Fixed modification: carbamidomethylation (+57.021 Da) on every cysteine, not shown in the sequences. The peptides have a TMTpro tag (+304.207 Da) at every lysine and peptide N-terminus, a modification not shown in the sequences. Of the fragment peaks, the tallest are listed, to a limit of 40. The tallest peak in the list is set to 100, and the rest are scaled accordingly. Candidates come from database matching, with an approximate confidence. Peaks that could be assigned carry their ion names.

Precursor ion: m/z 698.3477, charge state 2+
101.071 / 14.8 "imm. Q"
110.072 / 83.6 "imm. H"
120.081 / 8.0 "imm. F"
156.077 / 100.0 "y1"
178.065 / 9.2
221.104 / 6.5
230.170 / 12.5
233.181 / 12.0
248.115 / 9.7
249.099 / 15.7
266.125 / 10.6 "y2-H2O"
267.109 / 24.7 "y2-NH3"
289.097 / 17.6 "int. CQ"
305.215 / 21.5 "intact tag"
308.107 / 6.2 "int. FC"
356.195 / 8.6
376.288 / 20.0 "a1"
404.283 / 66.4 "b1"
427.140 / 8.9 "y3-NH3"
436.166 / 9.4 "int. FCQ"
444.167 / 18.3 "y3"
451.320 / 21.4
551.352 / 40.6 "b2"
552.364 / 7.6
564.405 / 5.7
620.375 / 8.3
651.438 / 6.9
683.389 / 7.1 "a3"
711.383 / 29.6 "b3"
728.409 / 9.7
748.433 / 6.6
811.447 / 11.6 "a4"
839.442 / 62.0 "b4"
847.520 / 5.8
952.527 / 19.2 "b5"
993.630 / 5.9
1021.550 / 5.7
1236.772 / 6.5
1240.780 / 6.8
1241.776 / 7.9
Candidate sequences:
1. VFCQICQH | secure, 99%
Modifications: only the fixed ones
Elemental formula: C54[13C]7H95N15[15N]2O16S2
Calculated monoisotopic mass: 1394.6760 Da
Error: +3.5 ppm
Intensity explained: 76%
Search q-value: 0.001
Protein match: Cohesin subunit SA-2 (STAG2, Q8N3U4)
Neutral mass: 1394.681 Da
Termini: one end was not made by the enzyme

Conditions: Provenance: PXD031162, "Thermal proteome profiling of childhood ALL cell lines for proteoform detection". The sample was prepared from Homo sapiens. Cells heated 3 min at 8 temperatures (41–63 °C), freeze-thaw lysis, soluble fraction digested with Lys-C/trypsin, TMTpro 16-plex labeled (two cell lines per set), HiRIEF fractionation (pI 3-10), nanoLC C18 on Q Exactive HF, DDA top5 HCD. Sample conditions: material: cells; health: childhood B cell precursor acute lymphoblastic leukemia; extract: soluble protein after heat treatment; fraction: 55. Proteolytic enzyme: trypsin. Instrument = Q Exactive HF; fragmentation = HCD.